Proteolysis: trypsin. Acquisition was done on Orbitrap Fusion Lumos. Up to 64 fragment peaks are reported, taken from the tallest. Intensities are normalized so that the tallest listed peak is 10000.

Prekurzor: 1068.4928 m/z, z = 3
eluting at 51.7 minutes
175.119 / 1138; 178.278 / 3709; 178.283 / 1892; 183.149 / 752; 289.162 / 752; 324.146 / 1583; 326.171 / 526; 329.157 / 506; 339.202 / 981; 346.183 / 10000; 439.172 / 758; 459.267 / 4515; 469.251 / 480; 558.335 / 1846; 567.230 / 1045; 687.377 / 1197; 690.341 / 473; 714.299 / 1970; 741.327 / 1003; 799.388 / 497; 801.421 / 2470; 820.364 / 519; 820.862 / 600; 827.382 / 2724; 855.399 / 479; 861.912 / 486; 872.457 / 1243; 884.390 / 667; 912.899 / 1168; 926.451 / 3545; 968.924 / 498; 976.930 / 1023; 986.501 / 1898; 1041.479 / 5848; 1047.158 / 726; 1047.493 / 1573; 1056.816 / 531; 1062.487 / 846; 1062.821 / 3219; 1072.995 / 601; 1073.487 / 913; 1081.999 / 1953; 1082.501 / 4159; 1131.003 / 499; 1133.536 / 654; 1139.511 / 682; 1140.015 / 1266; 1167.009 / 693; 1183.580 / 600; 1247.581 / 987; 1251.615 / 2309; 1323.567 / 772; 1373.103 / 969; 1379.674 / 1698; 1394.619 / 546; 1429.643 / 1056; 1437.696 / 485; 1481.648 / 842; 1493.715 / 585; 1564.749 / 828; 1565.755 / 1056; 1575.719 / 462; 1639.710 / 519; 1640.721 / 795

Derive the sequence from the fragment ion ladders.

With m/z 1068.4928 and charge 3+, the precursor has a neutral mass of 3202.457 Da.

y series, reading in from the C-terminus, initial value water plus a proton (19.018):
y1 175.119: +156.101 = R
y2 289.162: +114.043 = N
y3 346.183: +57.021 = G
y4 459.267: +113.084 = L/I
y5 558.335: +99.068 = V
y6 687.377: +129.042 = E
y7 801.421: +114.044 = N
y8 872.457: +71.036 = A
y9 986.501: +114.044 = N
y10 1133.536: +147.035 = M(+15.99)
y11 1247.581: +114.045 = N
y12 1394.619: +147.038 = M(+15.99)
y13 1481.648: +87.029 = S
y15 1639.710: +158.062 = possibly A + S, or G + T (order not shown)
Delta mass, final y ion to intact peptide (MH+): 1563.75 = residues not identified by this step

From the N-terminus, the b series, with one proton (1.007) as its origin:
b2 324.146: +323.139 = possibly H + W (order not shown)
b3 439.172: +115.026 = D
b4 567.230: +128.058 = Q
b5 714.299: +147.069 = F
b6 827.382: +113.083 = L/I
b7 926.451: +99.069 = V
b8 1041.479: +115.028 = D
b10 1251.615: +210.136 = possibly L/I + P (order not shown)
b11 1379.674: +128.059 = Q
b? 1493.715: +114.041 = a gap consistent with N, or G + G
b? 1564.749: +71.034 = A

That gives [gap 323.139]DQFLVD[gap 210.136]Q[gap 114.041]A[gap 158.062]SM[Oxidation]NM[Oxidation]NANEVLGNR; these steps do not settle the rest. L is written for L/I.

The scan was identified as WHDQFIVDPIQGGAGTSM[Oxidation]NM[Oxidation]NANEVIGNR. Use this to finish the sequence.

The gap of 323.139 is WH, calculated 323.138.
The gap of 210.136 is PI, calculated 210.137.
The gap of 114.041 is GG, calculated 114.043.
The gap of 158.062 is GT, calculated 158.069.
Peptide mass: 3202.456 Da (calculated).

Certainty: almost certain, 99%
Ion assignments: 175.119 y1, 289.162 y2, 346.183 y3, 459.267 y4, 558.335 y5, 687.377 y6, 801.421 y7, 872.457 y8, 986.501 y9, 1133.536 y10, 1247.581 y11, 1394.619 y12, 1481.648 y13, 741.327 y13(2+), 1639.710 y15, 820.364 y15(2+), 884.390 y17(2+), 912.899 y18(2+), 976.930 y19(2+), 1081.999 y21(2+), 1139.511 y22(2+), 324.146 b2, 439.172 b3, 567.230 b4, 714.299 b5, 827.382 b6, 926.451 b7, 1041.479 b8, 1251.615 b10, 1379.674 b11, 690.341 b11(2+), 1493.715 b13, 1564.749 b14, 861.912 b16(2+), 1323.567 b24(2+), 1373.103 b25(2+), 1429.643 b26(2+), 329.157 y3-NH3, 1183.580 y11-CH4SO, 1575.719 y15-CH4SO, 1072.995 y21-H2O(2+), 1073.487 y21-NH3(2+), 1131.003 y22-NH3(2+), 799.388 a6, 1047.158 prec-CH4SO(3+), 1062.487 prec-H2O(3+), 1062.821 prec-NH3(3+), 326.171 int(DPI), 339.202 int(PIQ), 820.862 y15(2+) 13C, 1047.493 prec-CH4SO(3+) 13C, 1082.501 y21(2+) 13C, 1140.015 y22(2+) 13C, 1565.755 b14 13C, 1640.721 y15 13C